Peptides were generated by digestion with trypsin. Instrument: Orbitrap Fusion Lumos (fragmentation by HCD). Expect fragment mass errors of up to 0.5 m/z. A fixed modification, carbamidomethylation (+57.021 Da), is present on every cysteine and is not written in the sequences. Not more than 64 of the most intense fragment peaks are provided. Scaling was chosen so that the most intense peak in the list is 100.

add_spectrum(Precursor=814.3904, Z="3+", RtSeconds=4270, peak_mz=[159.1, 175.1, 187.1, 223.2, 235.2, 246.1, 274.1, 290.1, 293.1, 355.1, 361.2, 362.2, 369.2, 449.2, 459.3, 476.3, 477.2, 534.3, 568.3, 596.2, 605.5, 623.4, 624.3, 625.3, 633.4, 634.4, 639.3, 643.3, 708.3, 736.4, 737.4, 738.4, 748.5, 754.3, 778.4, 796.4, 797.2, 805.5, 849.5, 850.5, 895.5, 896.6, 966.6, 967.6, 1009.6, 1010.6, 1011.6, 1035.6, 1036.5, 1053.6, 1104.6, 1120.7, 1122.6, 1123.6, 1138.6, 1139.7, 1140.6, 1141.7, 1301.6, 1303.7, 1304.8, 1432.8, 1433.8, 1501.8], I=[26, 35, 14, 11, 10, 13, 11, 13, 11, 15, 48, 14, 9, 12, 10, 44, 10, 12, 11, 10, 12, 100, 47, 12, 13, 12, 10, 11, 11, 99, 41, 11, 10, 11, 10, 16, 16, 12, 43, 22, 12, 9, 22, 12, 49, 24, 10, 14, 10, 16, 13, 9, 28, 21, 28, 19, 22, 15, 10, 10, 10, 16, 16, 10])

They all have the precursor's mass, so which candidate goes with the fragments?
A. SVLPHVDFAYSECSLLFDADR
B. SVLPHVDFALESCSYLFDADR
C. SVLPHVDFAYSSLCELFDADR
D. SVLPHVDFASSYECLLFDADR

D, sequence SVLPHVDFASSYECLLFDADR. b and y ions matched to peaks: 15 for A, 13 for B, 15 for C and 22 for D.

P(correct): 0.99
Peaks accounted for: y1 +R 175.1, y2 +D 290.1, y3 +A 361.2, y4 +D 476.3, y5 +F 623.4, y6 +L 736.4, y7 +L 849.5, y8 +C 1009.6, y9 +E 1138.6, y10 +Y 1301.6, b2 +SV 187.1, b5 +LPH 534.3, b6 +V 633.4, b7 +D 748.5, b8 +F 895.5, b9 +A 966.6, b10 +S 1053.6, b11 +S 1140.6, b12 +Y 1303.7, b13 +E 1432.8, y9-H2O 1120.7, b10-H2O 1035.6, b11-H2O 1122.6, a2 159.1, a6 605.5, y3 13C 362.2, y4 13C 477.2, y5 13C 624.3, y6 13C 737.4, y7 13C 850.5, b9 13C 967.6, y8 13C 1010.6, b10-H2O 13C 1036.5, b11-H2O 13C 1123.6, y9 13C 1139.7, b11 13C 1141.7, b12 13C 1304.8, b13 13C 1433.8